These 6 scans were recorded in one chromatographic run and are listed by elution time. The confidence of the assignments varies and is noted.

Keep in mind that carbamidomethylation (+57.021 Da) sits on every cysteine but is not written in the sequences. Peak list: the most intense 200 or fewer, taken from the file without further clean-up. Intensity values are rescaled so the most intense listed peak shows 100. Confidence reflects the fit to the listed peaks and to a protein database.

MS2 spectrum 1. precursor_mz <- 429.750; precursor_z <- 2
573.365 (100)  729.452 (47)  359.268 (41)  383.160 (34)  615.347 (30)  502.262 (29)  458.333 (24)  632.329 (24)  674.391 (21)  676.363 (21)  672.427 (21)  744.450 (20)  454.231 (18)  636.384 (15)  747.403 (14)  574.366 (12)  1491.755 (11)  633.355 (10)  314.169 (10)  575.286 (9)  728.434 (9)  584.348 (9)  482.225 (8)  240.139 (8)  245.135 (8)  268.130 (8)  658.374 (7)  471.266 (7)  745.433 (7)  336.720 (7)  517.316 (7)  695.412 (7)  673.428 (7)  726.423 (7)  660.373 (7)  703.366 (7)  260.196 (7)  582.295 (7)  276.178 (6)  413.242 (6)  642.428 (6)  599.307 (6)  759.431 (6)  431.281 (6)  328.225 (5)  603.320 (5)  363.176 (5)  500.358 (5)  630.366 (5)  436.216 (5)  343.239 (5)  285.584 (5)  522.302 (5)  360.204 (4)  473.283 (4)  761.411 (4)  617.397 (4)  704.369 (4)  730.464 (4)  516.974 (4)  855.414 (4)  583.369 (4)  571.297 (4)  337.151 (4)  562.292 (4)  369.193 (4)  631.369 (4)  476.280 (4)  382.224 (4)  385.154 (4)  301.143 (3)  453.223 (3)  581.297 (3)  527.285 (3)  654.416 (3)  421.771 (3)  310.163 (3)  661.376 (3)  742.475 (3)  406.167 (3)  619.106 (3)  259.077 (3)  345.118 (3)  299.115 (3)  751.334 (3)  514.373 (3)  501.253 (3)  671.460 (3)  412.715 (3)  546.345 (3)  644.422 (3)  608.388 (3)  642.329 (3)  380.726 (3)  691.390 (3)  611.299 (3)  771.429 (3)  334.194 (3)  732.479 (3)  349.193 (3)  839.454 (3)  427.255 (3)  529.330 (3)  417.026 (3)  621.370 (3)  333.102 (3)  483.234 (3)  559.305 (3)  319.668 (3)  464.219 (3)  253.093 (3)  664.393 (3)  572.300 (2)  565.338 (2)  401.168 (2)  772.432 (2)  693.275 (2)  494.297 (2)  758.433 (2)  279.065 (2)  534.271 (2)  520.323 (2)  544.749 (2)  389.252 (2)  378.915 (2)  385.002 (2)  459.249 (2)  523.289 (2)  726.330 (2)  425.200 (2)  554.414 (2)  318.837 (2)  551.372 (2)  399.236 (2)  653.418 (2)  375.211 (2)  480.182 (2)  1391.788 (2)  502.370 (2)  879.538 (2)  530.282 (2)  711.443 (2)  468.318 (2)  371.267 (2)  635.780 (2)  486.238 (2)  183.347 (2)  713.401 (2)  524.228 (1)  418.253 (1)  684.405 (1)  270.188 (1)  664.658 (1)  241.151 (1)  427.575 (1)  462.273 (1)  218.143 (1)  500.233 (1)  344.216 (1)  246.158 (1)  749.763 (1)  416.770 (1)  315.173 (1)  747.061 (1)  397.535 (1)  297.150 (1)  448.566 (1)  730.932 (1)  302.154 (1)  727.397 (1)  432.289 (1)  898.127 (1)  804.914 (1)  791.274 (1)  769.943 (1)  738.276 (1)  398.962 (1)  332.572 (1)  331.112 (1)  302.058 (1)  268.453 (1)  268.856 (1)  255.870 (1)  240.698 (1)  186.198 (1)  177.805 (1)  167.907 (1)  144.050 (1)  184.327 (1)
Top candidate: EGVDVVIK, 0.99
Fragment assignments:
573.365 → y5
729.452 → y7
359.268 → y3
383.160 → b4-H2O
458.333 → y4
672.427 → y6
574.366 → y5 isotope
482.225 → b5-H2O
268.130 → b3-H2O
336.720 → y6++
673.428 → y6 isotope
260.196 → y2
413.242 → internal VDVV
599.307 → b6
581.297 → b6-H2O
654.416 → y6-H2O
427.255 → internal DVVI
401.168 → b4
711.443 → y7-H2O
500.233 → b5

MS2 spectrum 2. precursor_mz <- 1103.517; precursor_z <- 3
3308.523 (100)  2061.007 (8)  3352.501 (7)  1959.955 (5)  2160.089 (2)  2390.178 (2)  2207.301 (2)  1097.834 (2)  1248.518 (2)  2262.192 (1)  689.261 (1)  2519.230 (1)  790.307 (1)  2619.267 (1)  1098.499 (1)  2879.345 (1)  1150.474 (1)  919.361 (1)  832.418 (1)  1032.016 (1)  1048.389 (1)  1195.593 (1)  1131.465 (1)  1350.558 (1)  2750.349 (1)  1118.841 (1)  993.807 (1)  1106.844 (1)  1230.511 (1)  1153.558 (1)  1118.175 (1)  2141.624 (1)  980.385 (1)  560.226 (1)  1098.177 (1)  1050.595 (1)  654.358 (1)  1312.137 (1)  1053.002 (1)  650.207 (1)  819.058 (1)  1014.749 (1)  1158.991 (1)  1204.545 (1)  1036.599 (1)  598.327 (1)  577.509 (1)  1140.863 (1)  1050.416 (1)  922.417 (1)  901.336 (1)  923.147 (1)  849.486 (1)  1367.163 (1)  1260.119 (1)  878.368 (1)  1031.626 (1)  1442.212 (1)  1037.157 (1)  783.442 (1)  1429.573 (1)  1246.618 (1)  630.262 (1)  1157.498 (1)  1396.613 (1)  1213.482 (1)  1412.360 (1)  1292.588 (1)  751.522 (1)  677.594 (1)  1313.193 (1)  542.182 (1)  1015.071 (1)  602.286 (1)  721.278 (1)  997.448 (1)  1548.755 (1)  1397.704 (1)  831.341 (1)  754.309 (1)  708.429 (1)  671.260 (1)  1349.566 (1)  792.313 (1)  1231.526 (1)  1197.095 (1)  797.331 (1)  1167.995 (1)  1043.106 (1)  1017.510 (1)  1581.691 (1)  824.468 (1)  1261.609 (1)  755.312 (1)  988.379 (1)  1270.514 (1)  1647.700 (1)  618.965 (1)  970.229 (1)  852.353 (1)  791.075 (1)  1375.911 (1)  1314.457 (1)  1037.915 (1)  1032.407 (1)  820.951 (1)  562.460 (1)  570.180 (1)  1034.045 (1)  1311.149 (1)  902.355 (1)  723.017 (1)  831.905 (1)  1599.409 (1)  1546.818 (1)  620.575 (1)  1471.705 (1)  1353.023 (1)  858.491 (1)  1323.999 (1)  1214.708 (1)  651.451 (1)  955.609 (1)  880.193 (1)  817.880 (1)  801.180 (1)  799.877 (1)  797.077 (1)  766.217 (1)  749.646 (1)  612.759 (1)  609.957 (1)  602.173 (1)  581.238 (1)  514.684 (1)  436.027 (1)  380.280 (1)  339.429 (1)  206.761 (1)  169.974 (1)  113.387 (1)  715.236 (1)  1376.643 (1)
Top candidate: AEETEETEETVTPAEPEAETSAEPAKELYK, 0.60
Fragment assignments:
3308.523 → precursor
2061.007 → y19
1959.955 → y18
2160.089 → y20
2390.178 → y22
1097.834 → precursor-NH3+++
1248.518 → b11
689.261 → b6
2519.230 → y23
790.307 → b7
919.361 → b8
1048.389 → b9
1195.593 → y22++
993.807 → y27+++
1230.511 → b11-H2O
560.226 → b5
1098.177 → precursor-NH3+++ isotope
901.336 → b8-H2O
1260.119 → y23++
1548.755 → y14-NH3
671.260 → b6-H2O
1349.566 → b12
1581.691 → b29++
831.905 → y15++

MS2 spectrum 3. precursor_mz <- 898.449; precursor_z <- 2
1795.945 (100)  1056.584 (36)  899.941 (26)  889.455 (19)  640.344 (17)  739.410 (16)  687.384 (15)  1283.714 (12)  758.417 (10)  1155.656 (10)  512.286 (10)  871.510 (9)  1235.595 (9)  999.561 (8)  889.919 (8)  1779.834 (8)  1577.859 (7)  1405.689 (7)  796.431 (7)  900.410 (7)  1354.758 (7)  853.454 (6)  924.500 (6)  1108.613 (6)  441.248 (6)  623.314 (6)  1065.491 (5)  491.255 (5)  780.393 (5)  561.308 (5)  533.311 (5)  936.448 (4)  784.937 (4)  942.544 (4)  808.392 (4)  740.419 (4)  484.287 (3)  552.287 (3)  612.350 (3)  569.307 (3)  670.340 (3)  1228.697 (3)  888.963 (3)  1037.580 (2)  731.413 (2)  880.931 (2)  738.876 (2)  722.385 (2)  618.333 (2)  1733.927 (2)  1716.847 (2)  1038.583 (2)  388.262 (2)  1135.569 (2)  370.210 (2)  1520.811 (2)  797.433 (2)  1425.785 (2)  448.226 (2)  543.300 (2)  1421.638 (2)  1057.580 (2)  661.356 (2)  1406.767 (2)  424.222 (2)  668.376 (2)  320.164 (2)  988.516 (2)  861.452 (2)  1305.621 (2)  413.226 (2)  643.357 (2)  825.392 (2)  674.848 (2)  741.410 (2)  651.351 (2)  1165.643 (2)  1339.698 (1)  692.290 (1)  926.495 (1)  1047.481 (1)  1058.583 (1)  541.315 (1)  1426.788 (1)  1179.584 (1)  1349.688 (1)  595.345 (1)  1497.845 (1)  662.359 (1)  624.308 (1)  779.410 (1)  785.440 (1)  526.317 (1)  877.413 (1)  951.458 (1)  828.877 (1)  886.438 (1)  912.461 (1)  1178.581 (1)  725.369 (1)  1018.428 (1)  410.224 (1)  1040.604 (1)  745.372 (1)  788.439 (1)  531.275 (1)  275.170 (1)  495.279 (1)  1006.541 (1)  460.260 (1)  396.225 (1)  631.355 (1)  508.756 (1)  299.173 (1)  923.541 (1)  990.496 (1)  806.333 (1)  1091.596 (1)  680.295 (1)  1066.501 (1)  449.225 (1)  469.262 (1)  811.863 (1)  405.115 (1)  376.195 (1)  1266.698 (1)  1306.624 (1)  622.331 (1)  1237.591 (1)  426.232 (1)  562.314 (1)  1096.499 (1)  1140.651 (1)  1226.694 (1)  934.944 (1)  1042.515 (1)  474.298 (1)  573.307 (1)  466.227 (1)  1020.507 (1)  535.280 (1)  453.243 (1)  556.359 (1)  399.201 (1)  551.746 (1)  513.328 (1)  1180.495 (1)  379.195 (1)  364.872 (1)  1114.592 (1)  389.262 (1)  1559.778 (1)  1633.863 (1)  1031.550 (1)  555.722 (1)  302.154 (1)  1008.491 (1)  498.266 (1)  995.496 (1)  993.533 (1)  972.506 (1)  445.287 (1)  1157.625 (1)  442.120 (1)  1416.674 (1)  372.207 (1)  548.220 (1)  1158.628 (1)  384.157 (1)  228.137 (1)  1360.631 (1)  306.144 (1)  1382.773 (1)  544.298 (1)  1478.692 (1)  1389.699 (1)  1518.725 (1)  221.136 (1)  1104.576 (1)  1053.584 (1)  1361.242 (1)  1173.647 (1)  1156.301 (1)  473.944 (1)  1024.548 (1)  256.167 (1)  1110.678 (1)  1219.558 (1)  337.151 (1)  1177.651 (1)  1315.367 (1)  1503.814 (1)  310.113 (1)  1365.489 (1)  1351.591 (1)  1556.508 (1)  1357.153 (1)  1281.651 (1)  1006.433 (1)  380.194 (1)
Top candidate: AFTAGLGLEQM[Oxidation]GIQTDK, 0.99
Fragment assignments:
889.455 → precursor-H2O++
1235.595 → y11
1405.689 → y13
1065.491 → y9
491.255 → y4
780.393 → y15-H2O++
561.308 → b6
533.311 → a6
936.448 → y8
808.392 → y7
731.413 → b8
738.876 → y14++
618.333 → b7
1135.569 → b11
448.226 → b5
543.300 → b6-H2O
661.356 → y6
320.164 → b3
988.516 → b10
643.357 → y6-H2O
674.848 → y12++
1047.481 → y9-H2O
1179.584 → y10 isotope
662.359 → y6 isotope
1178.581 → y10
1066.501 → y9 isotope
449.225 → b5 isotope
562.314 → b6 isotope
1559.778 → y15-H2O
302.154 → b3-H2O
1416.674 → b14-NH3

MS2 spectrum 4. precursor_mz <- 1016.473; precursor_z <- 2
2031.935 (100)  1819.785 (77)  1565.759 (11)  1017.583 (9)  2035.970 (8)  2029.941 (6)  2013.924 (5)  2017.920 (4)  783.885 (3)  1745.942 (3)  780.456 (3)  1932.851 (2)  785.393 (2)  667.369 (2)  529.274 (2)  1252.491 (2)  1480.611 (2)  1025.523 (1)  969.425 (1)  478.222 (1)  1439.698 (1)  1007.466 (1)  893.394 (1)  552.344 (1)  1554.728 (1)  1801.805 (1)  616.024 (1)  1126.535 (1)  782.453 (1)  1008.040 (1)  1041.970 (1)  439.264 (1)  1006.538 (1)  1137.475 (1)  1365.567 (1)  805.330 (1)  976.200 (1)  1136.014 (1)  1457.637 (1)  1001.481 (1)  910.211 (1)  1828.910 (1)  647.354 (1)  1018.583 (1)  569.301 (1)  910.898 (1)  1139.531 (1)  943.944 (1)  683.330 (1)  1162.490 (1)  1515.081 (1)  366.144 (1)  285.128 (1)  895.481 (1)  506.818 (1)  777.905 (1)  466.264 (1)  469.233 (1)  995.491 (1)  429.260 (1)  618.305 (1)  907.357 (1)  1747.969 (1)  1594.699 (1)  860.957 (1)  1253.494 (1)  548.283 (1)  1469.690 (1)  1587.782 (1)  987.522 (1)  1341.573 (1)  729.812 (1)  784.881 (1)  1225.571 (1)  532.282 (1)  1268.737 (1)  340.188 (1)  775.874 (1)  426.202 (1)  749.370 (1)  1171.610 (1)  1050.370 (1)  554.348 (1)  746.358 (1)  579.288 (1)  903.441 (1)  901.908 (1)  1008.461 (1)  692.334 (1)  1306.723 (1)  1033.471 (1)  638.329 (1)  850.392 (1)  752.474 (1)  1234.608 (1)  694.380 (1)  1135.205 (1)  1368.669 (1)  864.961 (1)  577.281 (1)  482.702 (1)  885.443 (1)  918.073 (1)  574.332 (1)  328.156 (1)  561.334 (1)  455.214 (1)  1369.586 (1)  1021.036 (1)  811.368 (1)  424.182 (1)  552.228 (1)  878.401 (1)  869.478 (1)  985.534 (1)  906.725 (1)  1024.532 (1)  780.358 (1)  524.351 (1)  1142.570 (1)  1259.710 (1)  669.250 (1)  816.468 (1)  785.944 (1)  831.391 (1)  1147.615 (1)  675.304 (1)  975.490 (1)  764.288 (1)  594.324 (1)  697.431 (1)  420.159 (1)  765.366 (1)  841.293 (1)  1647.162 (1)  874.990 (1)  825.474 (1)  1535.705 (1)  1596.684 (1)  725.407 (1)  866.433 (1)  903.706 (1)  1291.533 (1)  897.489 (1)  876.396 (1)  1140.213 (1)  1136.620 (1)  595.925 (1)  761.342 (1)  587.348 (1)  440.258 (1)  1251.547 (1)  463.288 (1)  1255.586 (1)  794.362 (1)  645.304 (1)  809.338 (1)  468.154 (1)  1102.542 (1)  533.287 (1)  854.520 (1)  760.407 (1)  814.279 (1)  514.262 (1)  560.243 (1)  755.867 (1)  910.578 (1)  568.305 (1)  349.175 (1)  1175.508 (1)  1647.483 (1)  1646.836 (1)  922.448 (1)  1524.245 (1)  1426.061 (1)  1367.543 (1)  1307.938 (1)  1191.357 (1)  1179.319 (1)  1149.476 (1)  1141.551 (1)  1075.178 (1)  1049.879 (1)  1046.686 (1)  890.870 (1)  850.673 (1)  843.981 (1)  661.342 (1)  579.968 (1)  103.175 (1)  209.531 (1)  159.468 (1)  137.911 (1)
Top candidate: VLPELDLDEDDSNVDESK, 0.90
Fragment assignments:
2031.935 → precursor
1819.785 → y16
780.456 → b7
1932.851 → y17
667.369 → b6
1252.491 → y11
1480.611 → y13
478.222 → y4
1007.466 → precursor-H2O++
893.394 → y8
552.344 → b5
1554.728 → b14
439.264 → b4
1137.475 → y10
1365.567 → y12
683.330 → internal PELDLD
895.481 → b8
1253.494 → y11 isotope
340.188 → internal LPE
577.281 → y5
455.214 → internal PELD
1024.532 → b9
524.351 → a5
761.342 → y7-NH3
568.305 → internal PELDL

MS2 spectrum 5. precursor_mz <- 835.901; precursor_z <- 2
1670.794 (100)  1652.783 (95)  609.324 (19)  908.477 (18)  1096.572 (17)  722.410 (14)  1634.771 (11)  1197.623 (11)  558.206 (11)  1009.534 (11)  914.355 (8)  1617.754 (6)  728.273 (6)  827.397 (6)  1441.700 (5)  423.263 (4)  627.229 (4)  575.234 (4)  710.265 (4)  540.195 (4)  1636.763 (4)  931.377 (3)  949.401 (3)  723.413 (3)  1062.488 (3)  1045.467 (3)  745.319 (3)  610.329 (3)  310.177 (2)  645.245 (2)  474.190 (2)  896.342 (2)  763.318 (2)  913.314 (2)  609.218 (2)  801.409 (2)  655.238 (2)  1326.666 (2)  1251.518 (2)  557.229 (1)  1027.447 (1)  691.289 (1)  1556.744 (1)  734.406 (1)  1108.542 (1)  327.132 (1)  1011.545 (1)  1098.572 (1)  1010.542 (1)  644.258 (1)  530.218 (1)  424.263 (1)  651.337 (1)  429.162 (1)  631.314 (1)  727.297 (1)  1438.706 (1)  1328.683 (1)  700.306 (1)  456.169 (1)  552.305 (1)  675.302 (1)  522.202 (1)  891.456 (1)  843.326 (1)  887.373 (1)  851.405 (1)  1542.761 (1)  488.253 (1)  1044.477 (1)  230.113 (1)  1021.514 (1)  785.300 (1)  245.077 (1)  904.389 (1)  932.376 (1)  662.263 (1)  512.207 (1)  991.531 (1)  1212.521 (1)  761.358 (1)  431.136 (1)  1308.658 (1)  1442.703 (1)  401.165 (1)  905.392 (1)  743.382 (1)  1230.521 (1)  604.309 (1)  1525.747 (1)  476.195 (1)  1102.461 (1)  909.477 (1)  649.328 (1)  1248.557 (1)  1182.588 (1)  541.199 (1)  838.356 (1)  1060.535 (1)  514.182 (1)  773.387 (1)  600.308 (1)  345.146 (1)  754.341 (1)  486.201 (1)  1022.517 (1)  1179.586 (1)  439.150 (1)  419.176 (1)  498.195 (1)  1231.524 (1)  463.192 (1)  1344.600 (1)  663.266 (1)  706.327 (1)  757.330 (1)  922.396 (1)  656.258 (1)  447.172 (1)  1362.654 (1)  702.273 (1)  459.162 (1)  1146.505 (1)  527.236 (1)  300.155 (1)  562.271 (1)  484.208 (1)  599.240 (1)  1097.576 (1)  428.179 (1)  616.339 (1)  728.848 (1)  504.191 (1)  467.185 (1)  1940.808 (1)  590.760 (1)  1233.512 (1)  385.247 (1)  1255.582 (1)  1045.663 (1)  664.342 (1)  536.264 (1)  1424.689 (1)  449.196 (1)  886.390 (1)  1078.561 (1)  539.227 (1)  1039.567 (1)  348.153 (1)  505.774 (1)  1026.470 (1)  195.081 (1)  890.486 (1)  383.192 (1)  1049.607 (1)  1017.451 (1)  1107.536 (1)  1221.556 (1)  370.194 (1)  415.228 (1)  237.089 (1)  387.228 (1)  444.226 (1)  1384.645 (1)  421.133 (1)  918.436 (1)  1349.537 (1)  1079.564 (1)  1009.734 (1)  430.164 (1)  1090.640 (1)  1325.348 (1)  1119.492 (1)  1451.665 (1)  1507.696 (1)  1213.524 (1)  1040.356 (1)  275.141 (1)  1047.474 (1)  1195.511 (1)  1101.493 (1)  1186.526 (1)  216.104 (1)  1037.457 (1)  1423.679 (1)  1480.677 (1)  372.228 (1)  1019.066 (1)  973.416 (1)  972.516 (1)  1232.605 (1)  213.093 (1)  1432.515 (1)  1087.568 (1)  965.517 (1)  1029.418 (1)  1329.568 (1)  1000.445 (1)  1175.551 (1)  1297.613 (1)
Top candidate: QTDETSTWIGELYK, 0.99
Fragment assignments:
1670.794 → precursor
609.324 → y5
908.477 → y7
1096.572 → y9
722.410 → y6
1197.623 → y10
558.206 → b5-NH3
1009.534 → y8
827.397 → precursor-NH3++
1441.700 → y12
423.263 → y3
575.234 → b5
931.377 → b8-H2O
949.401 → b8
723.413 → y6 isotope
1062.488 → b9
1045.467 → b9-NH3
745.319 → b7-H2O
610.329 → y5 isotope
310.177 → y2
645.245 → b6-NH3
474.190 → b4
763.318 → b7
1326.666 → y11
557.229 → b5-H2O
327.132 → b3-H2O
1011.545 → y8 2nd isotope
1010.542 → y8 isotope
644.258 → b6-H2O
424.263 → y3 isotope
456.169 → b4-H2O
552.305 → y4
891.456 → y7-NH3
1542.761 → y13
488.253 → internal STWI
1044.477 → b9-H2O
230.113 → b2
932.376 → b8-H2O isotope
662.263 → b6
991.531 → y8-H2O
1308.658 → y11-H2O
1442.703 → y12 isotope
1230.521 → b11-H2O
1102.461 → b10-NH3
909.477 → y7 isotope
1248.557 → b11
345.146 → b3
1231.524 → b11-H2O isotope
1344.600 → b12-NH3
663.266 → b6 isotope
447.172 → internal TDET
300.155 → internal IGE
1097.576 → y9 isotope
1424.689 → y12-NH3
1078.561 → y9-H2O
890.486 → y7-H2O
1079.564 → y9-H2O isotope
1119.492 → b10
1507.696 → b13-NH3
1101.493 → b10-H2O
1423.679 → y12-H2O

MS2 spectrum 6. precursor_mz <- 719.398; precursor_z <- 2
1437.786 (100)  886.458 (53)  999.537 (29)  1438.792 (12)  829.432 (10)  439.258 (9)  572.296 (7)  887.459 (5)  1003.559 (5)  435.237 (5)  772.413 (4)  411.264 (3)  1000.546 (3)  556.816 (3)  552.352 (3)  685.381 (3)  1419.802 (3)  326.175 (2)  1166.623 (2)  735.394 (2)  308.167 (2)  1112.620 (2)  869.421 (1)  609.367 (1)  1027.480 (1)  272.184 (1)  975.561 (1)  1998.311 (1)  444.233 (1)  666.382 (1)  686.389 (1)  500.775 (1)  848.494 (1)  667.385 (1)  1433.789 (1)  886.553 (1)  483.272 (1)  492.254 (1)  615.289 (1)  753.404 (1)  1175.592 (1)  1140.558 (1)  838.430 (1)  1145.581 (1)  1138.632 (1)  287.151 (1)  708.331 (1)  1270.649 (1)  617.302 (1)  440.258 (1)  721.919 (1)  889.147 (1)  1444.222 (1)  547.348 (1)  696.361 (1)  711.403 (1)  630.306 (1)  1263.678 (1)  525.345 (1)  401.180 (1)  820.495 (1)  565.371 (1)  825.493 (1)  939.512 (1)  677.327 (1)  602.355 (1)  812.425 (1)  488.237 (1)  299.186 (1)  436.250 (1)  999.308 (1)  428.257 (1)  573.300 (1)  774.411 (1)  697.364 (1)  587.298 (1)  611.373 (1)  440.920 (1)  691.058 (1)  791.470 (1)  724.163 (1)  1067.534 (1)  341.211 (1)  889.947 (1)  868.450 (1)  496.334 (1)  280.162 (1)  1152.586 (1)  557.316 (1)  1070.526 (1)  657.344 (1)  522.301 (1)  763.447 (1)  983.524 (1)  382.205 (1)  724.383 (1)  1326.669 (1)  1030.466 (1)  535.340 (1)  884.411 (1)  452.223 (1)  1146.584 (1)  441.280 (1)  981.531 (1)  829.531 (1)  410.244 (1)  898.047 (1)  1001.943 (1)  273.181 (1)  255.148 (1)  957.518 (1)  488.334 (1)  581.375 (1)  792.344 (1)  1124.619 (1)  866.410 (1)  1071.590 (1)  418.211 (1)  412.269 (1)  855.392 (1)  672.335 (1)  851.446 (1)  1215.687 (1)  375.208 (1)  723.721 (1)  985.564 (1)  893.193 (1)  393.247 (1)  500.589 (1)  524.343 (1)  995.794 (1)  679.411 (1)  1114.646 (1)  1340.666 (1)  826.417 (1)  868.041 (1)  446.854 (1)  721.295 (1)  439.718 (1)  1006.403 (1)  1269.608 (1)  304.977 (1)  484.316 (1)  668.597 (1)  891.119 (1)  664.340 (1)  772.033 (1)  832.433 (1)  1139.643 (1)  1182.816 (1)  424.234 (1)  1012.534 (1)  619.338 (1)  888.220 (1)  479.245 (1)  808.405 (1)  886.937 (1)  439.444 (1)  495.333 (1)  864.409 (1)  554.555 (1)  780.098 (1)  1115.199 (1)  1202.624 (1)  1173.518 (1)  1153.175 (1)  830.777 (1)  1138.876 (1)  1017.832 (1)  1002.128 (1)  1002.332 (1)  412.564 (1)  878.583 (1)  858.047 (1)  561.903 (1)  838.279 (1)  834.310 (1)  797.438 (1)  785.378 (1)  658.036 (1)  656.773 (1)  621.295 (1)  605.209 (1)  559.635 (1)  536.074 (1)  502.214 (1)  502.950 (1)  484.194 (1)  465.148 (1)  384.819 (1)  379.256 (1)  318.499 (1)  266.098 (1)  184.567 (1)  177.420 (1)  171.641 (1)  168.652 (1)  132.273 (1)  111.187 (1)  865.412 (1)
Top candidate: [Gln->pyro-Glu]-QTLLLGGSIHYPR, 0.99
Fragment assignments:
1437.786 → precursor
886.458 → y8
999.537 → y9
1438.792 → precursor isotope
829.432 → y7
439.258 → b4
572.296 → y4
887.459 → y8 isotope
1003.559 → b10
435.237 → y3
772.413 → y6
411.264 → a4
1000.546 → y9 isotope
556.816 → y10++
685.381 → y5
326.175 → b3
1166.623 → b11
1112.620 → y10
869.421 → y8-NH3
609.367 → b6
975.561 → a10
666.382 → b7
686.389 → y5 isotope
848.494 → b9-H2O
667.385 → b7 isotope
1138.632 → a11
440.258 → b4 isotope
1263.678 → b12
573.300 → y4 isotope
868.450 → y8-H2O
557.316 → y10++ isotope
981.531 → y9-H2O
255.148 → y2-NH3
418.211 → y3-NH3
412.269 → a4 isotope
1139.643 → a11 isotope

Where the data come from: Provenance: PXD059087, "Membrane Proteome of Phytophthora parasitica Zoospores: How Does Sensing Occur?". The sample was taken from Phytophthora nicotianae. Recorded for this sample: material: zoospore flagella membrane fraction; time: zoospore stage; medium: V8 liquid medium, then 2% water agar for 7 days, zoospores released in water; extract: membrane-enriched (Mem-PER), SDS-PAGE gel band in-gel tryptic digest. Proteolytic enzyme: trypsin. The data come from timsTOF Pro.